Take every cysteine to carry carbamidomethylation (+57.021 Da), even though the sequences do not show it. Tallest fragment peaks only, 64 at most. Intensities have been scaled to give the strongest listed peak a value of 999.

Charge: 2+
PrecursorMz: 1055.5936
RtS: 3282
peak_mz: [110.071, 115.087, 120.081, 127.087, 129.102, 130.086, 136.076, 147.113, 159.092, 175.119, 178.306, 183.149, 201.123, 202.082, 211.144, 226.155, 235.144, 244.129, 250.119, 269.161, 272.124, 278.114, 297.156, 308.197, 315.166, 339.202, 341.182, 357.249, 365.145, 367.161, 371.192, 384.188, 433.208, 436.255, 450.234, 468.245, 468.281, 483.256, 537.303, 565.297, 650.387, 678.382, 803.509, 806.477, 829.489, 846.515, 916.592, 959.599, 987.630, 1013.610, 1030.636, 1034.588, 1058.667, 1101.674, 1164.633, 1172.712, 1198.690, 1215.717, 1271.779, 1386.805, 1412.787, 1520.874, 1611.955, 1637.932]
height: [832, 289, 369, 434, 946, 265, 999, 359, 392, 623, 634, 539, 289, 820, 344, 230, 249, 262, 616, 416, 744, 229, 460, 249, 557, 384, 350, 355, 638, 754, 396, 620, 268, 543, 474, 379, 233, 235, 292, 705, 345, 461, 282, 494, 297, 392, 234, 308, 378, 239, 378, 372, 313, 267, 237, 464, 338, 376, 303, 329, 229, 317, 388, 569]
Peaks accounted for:
136.076: Imm-Y
129.102: y1-H2O
315.166: b3
297.156: b3-H2O
147.113: y1
357.249: y3
201.123: b2
130.086: y1-NH3
468.281: y4-H2O
Best hit: ISNYLPPLQELKLDEPLK
Reliability: 60%
Runners-up: -
Measured neutral mass: 2109.173 Da

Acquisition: Material from Scylla paramamosain was analysed. enzyme=trypsin. Instrument: Orbitrap Fusion Lumos (fragmentation by HCD).